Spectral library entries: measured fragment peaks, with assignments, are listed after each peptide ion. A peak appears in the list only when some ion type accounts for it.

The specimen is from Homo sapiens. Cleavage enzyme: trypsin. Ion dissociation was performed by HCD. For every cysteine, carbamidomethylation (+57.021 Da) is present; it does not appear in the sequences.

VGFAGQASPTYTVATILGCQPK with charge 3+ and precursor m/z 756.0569
101.071 ... 10 = immonium Q
120.081 ... 33 = immonium F
129.102 ... 12 = a2
136.075 ... 38 = immonium Y
147.112 ... 8 = y1
155.081 ... 4 = AT-H2O internal
171.112 ... 7 = VA internal
173.091 ... 4 = AT internal
173.128 ... 8 = TV-CO internal
187.144 ... 9 = TI-CO internal
199.107 ... 4 = PT internal
199.180 ... 6 = IL-CO internal
201.123 ... 8 = TV internal
215.139 ... 6 = TI internal
218.058 ... 4 = GC internal
226.154 ... 8 = y2-H2O
227.175 ... 4 = IL internal
244.165 ... 42 = y2
257.123 ... 4 = AGQ internal
276.134 ... 4 = GFA internal
289.096 ... 6 = CQ internal
304.164 ... 11 = b3
331.143 ... 5 = LGC internal
346.115 ... 5 = GCQ internal
347.207 ... 5 = a4
354.212 ... 6 = y3-H2O
355.196 ... 15 = y3-NH3
372.223 ... 5 = y3
375.201 ... 8 = b4
459.199 ... 8 = LGCQ internal
463.217 ... 4 = PTYT internal
532.248 ... 20 = y4
543.254 ... 5 = b6-NH3
560.281 ... 9 = b6
589.274 ... 100 = y5
614.295 ... 5 = b7-NH3
631.314 ... 35 = b7
700.338 ... 9 = b8-H2O
702.357 ... 89 = y6
718.350 ... 15 = b8
815.442 ... 21 = y7
898.438 ... 10 = b10-H2O
916.483 ... 39 = y8
969.513 ... 9 = y9-H2O
987.526 ... 30 = y9
1061.504 ... 4 = b11-H2O
1068.583 ... 4 = y10-H2O
1079.514 ... 11 = b11
1086.599 ... 5 = y10
1162.550 ... 25 = b12-H2O
1180.560 ... 15 = b12
1433.702 ... 9 = b15-H2O
Match confidence: 0.99

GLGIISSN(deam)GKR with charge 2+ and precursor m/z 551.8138
143.118 ... 97 = a2
171.113 ... 38 = b2
173.129 ... 4 = IS-CO internal
175.119 ... 37 = y1
201.124 ... 6 = IS internal
228.134 ... 61 = b3
284.197 ... 5 = LGI internal
313.224 ... 38 = a4
341.218 ... 18 = b4
343.210 ... 4 = y3-NH3
360.235 ... 67 = y3
381.708 ... 7 = y7^2
457.252 ... 5 = y4-H2O
475.263 ... 20 = y4
562.294 ... 24 = y5
631.319 ... 4 = y6-H2O
632.303 ... 4 = y6-NH3
649.327 ... 86 = y6
744.399 ... 6 = y7-H2O
745.389 ... 4 = y7-NH3
762.410 ... 100 = y7
875.486 ... 5 = y8
932.516 ... 28 = y9
Match confidence: 0.99

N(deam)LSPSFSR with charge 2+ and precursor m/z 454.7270
120.081 ... 12 = immonium F
157.097 ... 9 = SP-CO internal
158.093 ... 3 = y1-NH3
175.119 ... 17 = y1
185.092 ... 9 = SP internal
201.123 ... 95 = a2
229.118 ... 41 = b2
245.125 ... 4 = y2-NH3
262.151 ... 5 = y2
297.156 ... 36 = y5^2
298.140 ... 2 = b3-H2O
299.125 ... 3 = b3-NH3
316.151 ... 8 = b3
331.665 ... 4 = y6-H2O^2
340.671 ... 8 = y6^2
388.208 ... 3 = y7-H2O^2
392.193 ... 2 = y3-NH3
409.219 ... 11 = y3
419.193 ... 3 = SPSF internal
445.720 ... 3 = p-H2O^2
478.240 ... 3 = y4-H2O
496.251 ... 40 = y4
575.297 ... 6 = y5-H2O
576.280 ... 5 = y5-NH3
593.304 ... 100 = y5
662.329 ... 6 = y6-H2O
663.309 ... 5 = y6-NH3
680.336 ... 92 = y6
Match confidence: 0.99